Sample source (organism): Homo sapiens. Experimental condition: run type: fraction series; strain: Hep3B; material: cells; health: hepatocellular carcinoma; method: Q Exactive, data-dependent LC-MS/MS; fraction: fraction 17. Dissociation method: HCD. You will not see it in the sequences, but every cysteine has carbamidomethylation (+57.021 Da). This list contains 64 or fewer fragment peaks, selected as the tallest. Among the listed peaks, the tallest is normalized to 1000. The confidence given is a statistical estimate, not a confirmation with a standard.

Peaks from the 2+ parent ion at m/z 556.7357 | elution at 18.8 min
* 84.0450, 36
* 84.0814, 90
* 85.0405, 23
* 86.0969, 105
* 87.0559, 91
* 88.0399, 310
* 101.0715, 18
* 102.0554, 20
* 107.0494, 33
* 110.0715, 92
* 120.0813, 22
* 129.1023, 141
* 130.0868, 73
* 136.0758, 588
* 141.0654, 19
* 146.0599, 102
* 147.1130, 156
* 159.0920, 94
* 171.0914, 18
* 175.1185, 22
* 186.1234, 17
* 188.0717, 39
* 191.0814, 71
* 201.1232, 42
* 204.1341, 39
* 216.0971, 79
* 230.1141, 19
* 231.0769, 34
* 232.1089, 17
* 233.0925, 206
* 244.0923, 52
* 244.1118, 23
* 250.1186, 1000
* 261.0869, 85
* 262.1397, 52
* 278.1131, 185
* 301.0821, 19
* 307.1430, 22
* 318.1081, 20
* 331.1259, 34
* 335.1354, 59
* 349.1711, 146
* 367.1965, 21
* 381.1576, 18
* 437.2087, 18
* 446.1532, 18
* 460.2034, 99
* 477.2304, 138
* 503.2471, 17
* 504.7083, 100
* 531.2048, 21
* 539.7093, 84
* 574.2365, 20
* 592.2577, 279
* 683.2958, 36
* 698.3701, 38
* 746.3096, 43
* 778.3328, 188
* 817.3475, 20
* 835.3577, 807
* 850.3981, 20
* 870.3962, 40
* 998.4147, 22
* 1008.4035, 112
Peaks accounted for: y1 at 147.1130, y2 at 262.1397, y3 at 349.1711, y4 at 477.2304, y5 at 592.2577, y6 at 778.3328, y7 at 835.3577, y8 at 998.4147, b2 at 278.1131, b3 at 335.1354, y1-H2O at 129.1023, y1-NH3 at 130.0868, y4-NH3 at 460.2034, y4-H2O^2 at 230.1141, y6-NH3^2 at 381.1576, y7-H2O at 817.3475, b2-NH3 at 261.0869, b3-NH3 at 318.1081, a1 at 87.0559, a2 at 250.1186, a3 at 307.1430, internal QS at 216.0971, internal DQ at 244.0923, internal DQS at 331.1259, internal DQSD at 446.1532, Imm-Q-NH3 at 84.0450, Imm-K-NH3 at 84.0814, Imm-D at 88.0399, Imm-Q at 101.0715, Imm-Y at 136.0758, Imm-W at 159.0920
Assignment: NYGWDQSDK
Confidence: 99%
PTMs: none
Chemical formula: C48H65N13O18
Intensity explained: 76%
Protein match: Calcyclin-binding protein (CACYBP, Q9HB71)
Taxon: Homo sapiens
Neutral mass: 1111.457 Da